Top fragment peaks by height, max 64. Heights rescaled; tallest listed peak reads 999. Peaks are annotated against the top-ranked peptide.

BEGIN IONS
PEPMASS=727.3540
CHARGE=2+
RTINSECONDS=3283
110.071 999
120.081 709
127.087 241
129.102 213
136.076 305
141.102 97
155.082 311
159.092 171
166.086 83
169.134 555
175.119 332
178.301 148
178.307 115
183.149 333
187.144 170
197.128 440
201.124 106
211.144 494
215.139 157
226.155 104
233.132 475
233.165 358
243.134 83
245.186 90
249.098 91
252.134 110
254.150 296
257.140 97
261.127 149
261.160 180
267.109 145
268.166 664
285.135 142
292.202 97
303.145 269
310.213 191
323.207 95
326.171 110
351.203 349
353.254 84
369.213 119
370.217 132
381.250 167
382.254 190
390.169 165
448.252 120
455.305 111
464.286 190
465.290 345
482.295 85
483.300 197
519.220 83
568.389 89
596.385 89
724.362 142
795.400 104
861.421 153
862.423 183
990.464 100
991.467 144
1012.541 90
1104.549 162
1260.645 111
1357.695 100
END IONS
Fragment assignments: {"y1 +F": 166.09, "y2 +H": 303.15, "y4 +SE": 519.22, "b2 +M[Oxidation]I": 261.13, "b3 +E": 390.17, "y2-H2O": 285.14, "b2-CH4SO": 197.13, "b3-CH4SO": 326.17, "a2": 233.13, "H immonium": 110.07, "F immonium": 120.08, "Y immonium": 136.08}
Sequence: M[Oxidation]IEYVGILSEHF 45%
Precursor neutral mass: 1452.693 Da

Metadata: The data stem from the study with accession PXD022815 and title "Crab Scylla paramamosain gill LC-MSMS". Species sampled: Scylla paramamosain. Peptides were generated by digestion with trypsin. Instrument: Orbitrap Fusion Lumos; fragmentation: HCD.